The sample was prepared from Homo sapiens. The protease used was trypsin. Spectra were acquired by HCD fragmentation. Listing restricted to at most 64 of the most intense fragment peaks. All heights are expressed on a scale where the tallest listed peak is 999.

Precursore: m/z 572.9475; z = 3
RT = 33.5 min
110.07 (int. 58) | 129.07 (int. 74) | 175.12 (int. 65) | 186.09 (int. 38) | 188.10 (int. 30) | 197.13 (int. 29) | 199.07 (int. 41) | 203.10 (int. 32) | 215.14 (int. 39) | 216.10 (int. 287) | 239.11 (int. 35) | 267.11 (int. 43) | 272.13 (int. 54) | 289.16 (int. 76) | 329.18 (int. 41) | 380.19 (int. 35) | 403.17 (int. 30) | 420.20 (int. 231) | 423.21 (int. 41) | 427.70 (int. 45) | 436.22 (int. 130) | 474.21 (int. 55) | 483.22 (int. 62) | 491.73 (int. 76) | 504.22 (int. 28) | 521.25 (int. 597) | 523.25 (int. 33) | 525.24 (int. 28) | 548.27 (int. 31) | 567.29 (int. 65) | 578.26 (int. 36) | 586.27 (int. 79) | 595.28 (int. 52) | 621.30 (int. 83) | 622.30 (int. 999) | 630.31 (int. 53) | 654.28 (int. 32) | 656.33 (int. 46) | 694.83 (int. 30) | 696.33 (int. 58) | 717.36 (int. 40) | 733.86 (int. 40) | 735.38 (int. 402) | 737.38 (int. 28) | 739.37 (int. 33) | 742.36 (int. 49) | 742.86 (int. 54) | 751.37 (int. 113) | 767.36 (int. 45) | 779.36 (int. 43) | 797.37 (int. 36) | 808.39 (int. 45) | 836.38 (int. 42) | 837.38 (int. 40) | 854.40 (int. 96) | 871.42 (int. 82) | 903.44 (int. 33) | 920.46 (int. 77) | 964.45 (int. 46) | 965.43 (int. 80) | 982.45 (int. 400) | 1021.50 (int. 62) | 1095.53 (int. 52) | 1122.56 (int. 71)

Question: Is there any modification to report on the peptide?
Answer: No, none to report.

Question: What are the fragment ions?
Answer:
ion	m/z
y1	175.12
y2	289.16
y3	420.20
y4	521.25
y5	622.30
y6	735.38
y8	920.46
y9	1021.50
y10	1122.56
y11++	630.31
y12++	694.83
y13++	751.37
y14++	808.39
b2	216.10
b3	329.18
b5	595.28
b6	696.33
b7	797.37
b8	854.40
b8++	427.70
b9	982.45
b9++	491.73
b10	1095.53
b10++	548.27
y2-NH3	272.13
y3-NH3	403.17
y4-NH3	504.22
y6-H2O	717.36
y7-H2O++	423.21
y8-NH3	903.44
y11-H2O++	621.30
y13-H2O++	742.36
y13-NH3++	742.86
b2-NH3	199.07
b5-NH3	578.26
b7-H2O	779.36
b8-H2O	836.38
b8-NH3	837.38
b9-H2O	964.45
b9-NH3	965.43
b9-NH3++	483.22
a2	188.10
int GQ	186.09
int LT-H2O	197.13
int TT	203.10
int LT	215.14
int HT	239.11
int EH	267.11
int LEH	380.19
H immonium	110.07

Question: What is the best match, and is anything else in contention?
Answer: TNLEHTTGQLTTMNR (confidence 99%)

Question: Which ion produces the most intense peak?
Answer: What appears at m/z 622.30 is y5, namely the last 5 residues (TTMNR), charge 1+.

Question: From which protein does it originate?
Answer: Outer kinetochore KNL1 complex subunit KNL1 (KNL1, Q8NG31), residues 811 to 825.

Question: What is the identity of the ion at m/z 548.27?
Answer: m/z 548.27 corresponds to b10++, i.e. the first 10 residues (TNLEHTTGQL), charge 2+.

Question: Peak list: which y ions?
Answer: y1, y2, y3, y4, y5, y6, y8, y9, y10, y11, y12, y13 and y14.